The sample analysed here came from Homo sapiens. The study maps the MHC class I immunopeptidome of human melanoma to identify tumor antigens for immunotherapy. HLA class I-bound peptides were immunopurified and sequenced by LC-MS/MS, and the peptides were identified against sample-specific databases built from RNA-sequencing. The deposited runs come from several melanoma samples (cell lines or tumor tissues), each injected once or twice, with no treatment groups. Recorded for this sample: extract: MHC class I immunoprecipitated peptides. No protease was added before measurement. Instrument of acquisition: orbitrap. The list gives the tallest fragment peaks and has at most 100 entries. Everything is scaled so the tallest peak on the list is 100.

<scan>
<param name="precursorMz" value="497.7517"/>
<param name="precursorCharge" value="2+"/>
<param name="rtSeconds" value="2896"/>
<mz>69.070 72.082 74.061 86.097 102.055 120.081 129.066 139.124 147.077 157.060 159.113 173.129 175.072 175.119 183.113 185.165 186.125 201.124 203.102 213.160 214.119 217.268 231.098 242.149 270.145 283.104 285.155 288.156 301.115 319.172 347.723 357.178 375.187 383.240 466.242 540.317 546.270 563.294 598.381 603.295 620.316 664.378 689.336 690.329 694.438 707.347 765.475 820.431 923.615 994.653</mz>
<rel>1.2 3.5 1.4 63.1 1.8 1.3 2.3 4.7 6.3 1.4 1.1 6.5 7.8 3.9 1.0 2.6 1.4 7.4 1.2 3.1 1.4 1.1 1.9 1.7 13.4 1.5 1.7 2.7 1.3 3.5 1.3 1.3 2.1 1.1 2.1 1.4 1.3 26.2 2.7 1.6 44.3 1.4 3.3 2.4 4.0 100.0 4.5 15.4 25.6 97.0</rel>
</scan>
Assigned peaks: y7 = 707.347, imm L/I = 86.097, y6 = 620.316, y5 = 563.294, y8 = 820.431, b3-H2O = 270.145, b2 = 175.072, internal-SI = 201.124, internal-SI-CO = 173.129, a2 = 147.077, y1 = 175.119, y3 = 319.172, y7-H2O = 689.336, b3 = 288.156, b4 = 375.187, y4 = 466.242, y6-NH3 = 603.295, b2-H2O = 157.060, imm F = 120.081, b4-H2O = 357.178, y5-NH3 = 546.270, internal-SI-H2O = 183.113
ID: SSISGPFGSR, probability 0.99
Elemental formula: C42H67N13O15; Monoisotopic mass: 993.4880 Da; Precursor mass error: +0.9 ppm; Bond coverage: 7 of 9; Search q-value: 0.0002; Organism: Homo sapiens; Neutral mass: 993.489 Da